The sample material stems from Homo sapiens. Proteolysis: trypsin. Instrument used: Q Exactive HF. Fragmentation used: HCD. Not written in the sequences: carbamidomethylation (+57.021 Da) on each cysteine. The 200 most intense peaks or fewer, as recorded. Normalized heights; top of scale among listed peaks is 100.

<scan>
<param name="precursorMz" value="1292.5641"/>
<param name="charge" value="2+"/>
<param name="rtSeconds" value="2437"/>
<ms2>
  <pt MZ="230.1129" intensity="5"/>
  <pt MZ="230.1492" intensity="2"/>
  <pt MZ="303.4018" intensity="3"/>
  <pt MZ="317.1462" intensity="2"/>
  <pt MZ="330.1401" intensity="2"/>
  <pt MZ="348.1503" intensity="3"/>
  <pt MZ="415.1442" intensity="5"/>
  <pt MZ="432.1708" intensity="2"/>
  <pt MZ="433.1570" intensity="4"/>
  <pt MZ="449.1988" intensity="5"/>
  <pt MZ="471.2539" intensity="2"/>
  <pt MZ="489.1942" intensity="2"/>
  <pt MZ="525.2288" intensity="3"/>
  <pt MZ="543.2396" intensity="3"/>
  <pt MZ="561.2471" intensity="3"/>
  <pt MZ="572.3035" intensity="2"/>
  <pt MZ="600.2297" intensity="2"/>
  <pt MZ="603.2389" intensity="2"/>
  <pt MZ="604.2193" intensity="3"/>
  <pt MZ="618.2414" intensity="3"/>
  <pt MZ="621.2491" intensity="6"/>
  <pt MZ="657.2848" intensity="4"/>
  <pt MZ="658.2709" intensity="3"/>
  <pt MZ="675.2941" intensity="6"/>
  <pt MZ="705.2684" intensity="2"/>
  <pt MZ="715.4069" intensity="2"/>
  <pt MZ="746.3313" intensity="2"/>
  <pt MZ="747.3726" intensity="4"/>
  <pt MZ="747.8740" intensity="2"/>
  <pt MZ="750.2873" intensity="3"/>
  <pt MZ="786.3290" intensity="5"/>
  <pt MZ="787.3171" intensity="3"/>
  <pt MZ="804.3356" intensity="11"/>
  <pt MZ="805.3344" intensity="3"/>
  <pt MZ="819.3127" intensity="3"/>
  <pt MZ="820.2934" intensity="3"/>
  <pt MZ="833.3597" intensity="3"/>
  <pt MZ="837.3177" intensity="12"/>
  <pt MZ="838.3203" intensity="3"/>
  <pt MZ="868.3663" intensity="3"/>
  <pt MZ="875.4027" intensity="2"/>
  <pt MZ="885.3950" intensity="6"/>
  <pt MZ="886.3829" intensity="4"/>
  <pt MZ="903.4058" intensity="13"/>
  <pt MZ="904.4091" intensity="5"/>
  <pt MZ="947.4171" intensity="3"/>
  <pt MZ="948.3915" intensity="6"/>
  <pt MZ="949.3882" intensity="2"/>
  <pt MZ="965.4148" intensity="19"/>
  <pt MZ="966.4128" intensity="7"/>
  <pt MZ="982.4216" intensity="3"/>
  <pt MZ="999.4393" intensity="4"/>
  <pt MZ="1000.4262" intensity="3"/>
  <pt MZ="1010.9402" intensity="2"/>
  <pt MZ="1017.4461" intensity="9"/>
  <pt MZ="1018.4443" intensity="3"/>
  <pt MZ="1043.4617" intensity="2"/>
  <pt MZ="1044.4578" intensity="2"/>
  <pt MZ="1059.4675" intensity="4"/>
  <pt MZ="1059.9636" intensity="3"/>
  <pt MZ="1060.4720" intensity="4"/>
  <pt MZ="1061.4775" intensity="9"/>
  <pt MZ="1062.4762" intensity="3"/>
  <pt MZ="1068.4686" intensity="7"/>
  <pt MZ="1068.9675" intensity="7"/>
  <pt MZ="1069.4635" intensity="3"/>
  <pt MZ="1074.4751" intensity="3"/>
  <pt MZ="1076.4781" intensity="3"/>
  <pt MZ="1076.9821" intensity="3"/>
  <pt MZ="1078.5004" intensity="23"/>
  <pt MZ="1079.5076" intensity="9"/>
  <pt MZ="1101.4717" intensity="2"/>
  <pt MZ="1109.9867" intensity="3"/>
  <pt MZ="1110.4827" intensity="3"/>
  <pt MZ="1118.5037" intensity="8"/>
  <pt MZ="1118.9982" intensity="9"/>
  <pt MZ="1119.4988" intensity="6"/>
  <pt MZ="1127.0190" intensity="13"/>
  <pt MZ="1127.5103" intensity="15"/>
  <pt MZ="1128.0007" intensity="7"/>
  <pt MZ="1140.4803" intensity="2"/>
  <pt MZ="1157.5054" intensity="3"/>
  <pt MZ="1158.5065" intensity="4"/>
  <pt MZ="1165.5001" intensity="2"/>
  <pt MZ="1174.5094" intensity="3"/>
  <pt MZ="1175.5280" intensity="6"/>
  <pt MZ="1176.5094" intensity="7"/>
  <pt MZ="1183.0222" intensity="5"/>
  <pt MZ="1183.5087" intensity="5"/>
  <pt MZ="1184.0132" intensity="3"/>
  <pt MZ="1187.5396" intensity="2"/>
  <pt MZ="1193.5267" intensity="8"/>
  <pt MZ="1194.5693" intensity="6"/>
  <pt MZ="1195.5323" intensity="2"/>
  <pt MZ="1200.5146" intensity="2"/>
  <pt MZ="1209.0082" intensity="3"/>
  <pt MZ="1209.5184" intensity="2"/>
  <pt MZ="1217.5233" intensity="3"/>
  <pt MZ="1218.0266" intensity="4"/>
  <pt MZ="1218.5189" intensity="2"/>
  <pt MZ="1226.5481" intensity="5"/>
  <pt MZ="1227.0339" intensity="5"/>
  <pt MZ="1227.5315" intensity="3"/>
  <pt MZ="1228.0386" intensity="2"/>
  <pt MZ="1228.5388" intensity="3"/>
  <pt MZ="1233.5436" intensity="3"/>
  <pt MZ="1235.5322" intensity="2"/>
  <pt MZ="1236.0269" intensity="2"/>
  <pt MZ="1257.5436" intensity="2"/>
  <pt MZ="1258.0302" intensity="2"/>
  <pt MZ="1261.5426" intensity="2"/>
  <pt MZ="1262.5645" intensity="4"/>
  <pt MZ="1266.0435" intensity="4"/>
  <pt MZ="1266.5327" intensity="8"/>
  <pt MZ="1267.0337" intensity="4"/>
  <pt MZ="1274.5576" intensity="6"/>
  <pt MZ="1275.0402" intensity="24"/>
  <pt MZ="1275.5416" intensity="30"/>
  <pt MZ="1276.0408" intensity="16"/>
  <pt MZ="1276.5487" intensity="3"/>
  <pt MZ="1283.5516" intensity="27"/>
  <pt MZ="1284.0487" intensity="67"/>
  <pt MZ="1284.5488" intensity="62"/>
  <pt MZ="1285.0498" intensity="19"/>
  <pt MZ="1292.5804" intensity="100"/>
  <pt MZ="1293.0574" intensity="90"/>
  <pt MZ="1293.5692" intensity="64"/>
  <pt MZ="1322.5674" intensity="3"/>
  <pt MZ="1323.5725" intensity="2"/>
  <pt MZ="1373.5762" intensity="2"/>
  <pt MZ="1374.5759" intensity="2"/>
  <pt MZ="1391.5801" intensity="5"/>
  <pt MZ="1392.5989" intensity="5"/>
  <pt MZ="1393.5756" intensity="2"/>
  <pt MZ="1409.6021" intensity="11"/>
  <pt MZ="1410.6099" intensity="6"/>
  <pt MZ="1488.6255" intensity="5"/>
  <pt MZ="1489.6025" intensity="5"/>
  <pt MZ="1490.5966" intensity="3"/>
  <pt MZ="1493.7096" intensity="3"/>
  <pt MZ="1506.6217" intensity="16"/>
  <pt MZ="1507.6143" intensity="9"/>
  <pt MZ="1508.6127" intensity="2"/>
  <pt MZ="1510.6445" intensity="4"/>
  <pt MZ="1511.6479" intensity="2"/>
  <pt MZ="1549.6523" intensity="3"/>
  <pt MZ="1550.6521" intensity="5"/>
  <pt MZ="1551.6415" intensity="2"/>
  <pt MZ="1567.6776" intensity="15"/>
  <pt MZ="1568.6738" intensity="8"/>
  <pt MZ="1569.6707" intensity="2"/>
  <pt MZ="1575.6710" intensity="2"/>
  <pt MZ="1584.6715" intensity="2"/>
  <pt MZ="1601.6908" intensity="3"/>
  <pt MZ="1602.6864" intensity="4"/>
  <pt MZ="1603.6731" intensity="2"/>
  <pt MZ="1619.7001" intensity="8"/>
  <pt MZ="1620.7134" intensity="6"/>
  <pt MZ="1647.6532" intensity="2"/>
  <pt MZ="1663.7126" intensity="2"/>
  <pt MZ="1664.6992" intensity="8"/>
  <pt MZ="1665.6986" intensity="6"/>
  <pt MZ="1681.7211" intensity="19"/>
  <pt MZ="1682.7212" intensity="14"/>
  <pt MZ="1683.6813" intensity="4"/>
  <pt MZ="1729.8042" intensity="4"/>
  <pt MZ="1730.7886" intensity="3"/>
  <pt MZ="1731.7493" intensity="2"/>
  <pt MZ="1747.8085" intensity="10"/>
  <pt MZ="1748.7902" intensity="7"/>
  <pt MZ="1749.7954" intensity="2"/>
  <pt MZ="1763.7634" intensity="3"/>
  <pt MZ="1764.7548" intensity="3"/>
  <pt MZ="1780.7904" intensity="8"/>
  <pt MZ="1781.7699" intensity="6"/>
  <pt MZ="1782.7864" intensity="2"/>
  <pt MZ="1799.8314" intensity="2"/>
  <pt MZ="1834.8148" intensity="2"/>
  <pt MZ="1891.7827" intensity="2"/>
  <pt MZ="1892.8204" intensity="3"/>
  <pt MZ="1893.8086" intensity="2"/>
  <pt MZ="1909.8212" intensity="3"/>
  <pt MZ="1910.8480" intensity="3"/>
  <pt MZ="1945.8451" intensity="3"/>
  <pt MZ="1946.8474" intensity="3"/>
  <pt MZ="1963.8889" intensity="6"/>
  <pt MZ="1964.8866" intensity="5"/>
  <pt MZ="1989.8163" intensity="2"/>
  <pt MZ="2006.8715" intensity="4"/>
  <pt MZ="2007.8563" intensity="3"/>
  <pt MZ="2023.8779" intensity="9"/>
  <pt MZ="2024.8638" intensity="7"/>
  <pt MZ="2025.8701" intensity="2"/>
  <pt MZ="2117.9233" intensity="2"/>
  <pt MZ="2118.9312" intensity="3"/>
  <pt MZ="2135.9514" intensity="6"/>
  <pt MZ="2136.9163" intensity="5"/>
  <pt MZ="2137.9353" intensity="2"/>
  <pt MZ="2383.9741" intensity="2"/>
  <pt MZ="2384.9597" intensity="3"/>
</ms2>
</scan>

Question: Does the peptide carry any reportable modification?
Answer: No reportable modification.

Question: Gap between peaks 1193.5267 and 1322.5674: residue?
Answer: A residue mass of 129.0426, that of glutamate (E), matches the observed gap of 129.0407.

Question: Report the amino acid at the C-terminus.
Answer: Asparagine [N].

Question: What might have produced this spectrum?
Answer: ESDTKNEVNGTSEDIKSEGDTQSN
Confidence: very strong

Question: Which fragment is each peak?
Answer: 230.1129 TQ internal, 230.1492 TK internal, 317.1462 TQS internal, 330.1401 y3-H2O, 348.1503 y3, 415.1442 b4-H2O, 432.1708 y4-NH3, 433.1570 b4, 449.1988 y4, 471.2539 KNEV internal, 543.2396 b5-H2O, 561.2471 b5, 603.2389 y6-H2O, 604.2193 y6-NH3, 621.2491 y6, 657.2848 b6-H2O, 658.2709 b6-NH3, 675.2941 b6, 750.2873 y7, 786.3290 b7-H2O, 787.3171 b7-NH3, 804.3356 b7, 805.3344 b7 M+1, 819.3127 y8-H2O, 820.2934 y8-NH3, 837.3177 y8, 838.3203 y8 M+1, 885.3950 b8-H2O, 886.3829 b8-NH3, 903.4058 b8, 904.4091 b8 M+1, 947.4171 y9-H2O, 948.3915 y9-NH3, 949.3882 y9-NH3 M+1, 965.4148 y9, 966.4128 y9 M+1, 982.4216 b18(2+), 999.4393 b9-H2O, 1000.4262 b9-NH3, 1010.9402 b19(2+), 1017.4461 b9, 1018.4443 b9 M+1, 1059.4675 b20-H2O(2+), 1059.9636 b20-H2O(2+) M+1, 1060.4720 b20-H2O(2+) M+2, 1061.4775 y10-NH3, 1062.4762 y10-NH3 M+1, 1068.4686 b20(2+), 1068.9675 b20(2+) M+1, 1069.4635 b20(2+) M+2, 1074.4751 b10, 1076.4781 y20(2+), 1076.9821 y20(2+) M+1, 1078.5004 y10, 1079.5076 y10 M+1, 1109.9867 b21-H2O(2+), 1110.4827 b21-H2O(2+) M+1, 1118.5037 y21-NH3(2+), 1118.9982 y21-NH3(2+) M+1, 1119.4988 y21-NH3(2+) M+2, 1127.0190 y21(2+), 1157.5054 b11-H2O, 1158.5065 b11-NH3, 1174.5094 b22-NH3(2+), 1175.5280 b11, 1176.5094 y11-NH3, 1183.0222 b22(2+), 1193.5267 y11, 1217.5233 b23-H2O(2+), 1218.0266 b23-H2O(2+) M+1, 1218.5189 b23-H2O(2+) M+2, 1226.5481 b23(2+), 1262.5645 b12, 1283.5516 precursor-H2O(2+), 1284.0487 precursor-NH3(2+), 1284.5488 precursor-NH3(2+) M+1, 1285.0498 precursor-NH3(2+) M+2, 1322.5674 y12, 1323.5725 y12 M+1, 1373.5762 b13-H2O, 1374.5759 b13-NH3, 1391.5801 b13, 1392.5989 y13-NH3, 1409.6021 y13, 1410.6099 y13 M+1, 1488.6255 b14-H2O, 1489.6025 b14-NH3, 1490.5966 b14-NH3 M+1, 1506.6217 b14, 1507.6143 b14 M+1, 1508.6127 b14 M+2, 1510.6445 y14, 1511.6479 y14 M+1, 1549.6523 y15-H2O, 1550.6521 y15-NH3, 1567.6776 y15, 1568.6738 y15 M+1, 1569.6707 y15 M+2, 1601.6908 b15-H2O, 1602.6864 b15-NH3, 1619.7001 b15, 1620.7134 b15 M+1, 1663.7126 y16-H2O, 1664.6992 y16-NH3, 1665.6986 y16-NH3 M+1, 1681.7211 y16, 1682.7212 y16 M+1, 1729.8042 b16-H2O, 1747.8085 b16, 1763.7634 y17-NH3, 1764.7548 y17-NH3 M+1, 1780.7904 y17, 1834.8148 b17, 1891.7827 y18-H2O, 1892.8204 y18-NH3, 1893.8086 y18-NH3 M+1, 1909.8212 y18, 1945.8451 b18-H2O, 1946.8474 b18-H2O M+1, 1963.8889 b18, 1964.8866 b18 M+1, 2006.8715 y19-NH3, 2023.8779 y19, 2117.9233 b20-H2O, 2118.9312 b20-H2O M+1, 2135.9514 b20